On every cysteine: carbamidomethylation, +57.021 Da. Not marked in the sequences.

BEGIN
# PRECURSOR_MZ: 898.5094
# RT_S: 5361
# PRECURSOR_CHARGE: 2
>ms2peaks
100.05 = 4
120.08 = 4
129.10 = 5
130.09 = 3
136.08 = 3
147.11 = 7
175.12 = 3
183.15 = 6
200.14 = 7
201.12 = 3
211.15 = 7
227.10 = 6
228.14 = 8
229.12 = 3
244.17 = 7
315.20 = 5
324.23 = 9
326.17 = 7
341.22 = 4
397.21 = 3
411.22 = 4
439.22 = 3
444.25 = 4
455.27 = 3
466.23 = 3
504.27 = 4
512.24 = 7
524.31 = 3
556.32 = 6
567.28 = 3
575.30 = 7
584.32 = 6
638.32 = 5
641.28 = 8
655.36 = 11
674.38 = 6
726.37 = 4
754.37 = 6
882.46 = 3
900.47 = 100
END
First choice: NIIFVFPETGHRPLR
Assignment confidence: possible, 60%
Annotation: y1 (175.12); b2 (228.14); b3 (341.22); a2 (200.14); imm F (120.08)

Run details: Sampled organism(s): Candida albicans. Conditions of this sample: material: isolated mitochondria; extract: FASP trypsin digest. Peptides were produced with trypsin as the protease. Setup: LTQ Orbitrap Elite, HCD.